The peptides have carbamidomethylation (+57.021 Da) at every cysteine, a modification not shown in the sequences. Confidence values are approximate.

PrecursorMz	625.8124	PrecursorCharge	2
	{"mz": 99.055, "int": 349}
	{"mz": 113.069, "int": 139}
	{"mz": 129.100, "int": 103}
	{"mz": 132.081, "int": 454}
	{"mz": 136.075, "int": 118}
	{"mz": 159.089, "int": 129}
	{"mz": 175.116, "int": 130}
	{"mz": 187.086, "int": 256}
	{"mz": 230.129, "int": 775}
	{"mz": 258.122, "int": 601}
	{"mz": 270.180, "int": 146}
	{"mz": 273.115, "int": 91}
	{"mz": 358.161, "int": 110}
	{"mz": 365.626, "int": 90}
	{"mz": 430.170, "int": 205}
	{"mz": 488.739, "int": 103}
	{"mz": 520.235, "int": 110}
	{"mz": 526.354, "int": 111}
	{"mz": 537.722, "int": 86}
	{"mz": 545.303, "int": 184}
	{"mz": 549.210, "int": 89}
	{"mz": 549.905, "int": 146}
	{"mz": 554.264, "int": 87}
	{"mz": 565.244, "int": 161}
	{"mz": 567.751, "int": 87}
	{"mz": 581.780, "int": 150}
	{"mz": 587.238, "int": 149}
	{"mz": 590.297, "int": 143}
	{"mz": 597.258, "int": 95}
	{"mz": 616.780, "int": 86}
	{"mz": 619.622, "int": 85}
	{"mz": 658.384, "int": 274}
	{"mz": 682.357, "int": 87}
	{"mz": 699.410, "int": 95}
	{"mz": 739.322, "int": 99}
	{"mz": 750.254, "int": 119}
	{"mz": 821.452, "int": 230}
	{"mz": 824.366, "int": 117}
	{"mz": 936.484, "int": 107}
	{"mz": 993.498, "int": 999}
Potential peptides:
1) AWGDYIQELR - near certain
Mods: none
Molecular formula: C57H83N15O17
Mass error: +0.9 ppm
Precursor neutral mass: 1249.610 Da
Explained peaks: {"y8": 993.498, "a2": 230.129, "b2": 258.122, "y5": 658.384, "y6": 821.452, "b4": 430.170, "y4": 545.303, "y9-NH3^2+": 581.780, "y9^2+": 590.297, "y1": 175.116, "immonium W": 159.089, "immonium Y": 136.075, "internal-DYIQ": 520.235, "y7": 936.484, "y8-NH3^2+": 488.739}

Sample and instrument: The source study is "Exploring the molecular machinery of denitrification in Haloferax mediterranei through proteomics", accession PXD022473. The sample was taken from Haloferax mediterranei ATCC 33500. The sample: strain: R-4 (ATCC 33500); material: membrane fraction (detergent micelles); genotype: wild type; treatment: anaerobic with 50 mM nitrate (denitrifying); time: 6 days anaerobic incubation; medium: 20% salt water with 0.5% yeast extract; extract: Triton X-100 solubilised membrane proteins; method: reversed-phase peptide LC, positive ESI QTOF, Auto MS/MS. Digested with trypsin. MS/MS fragmentation: CID.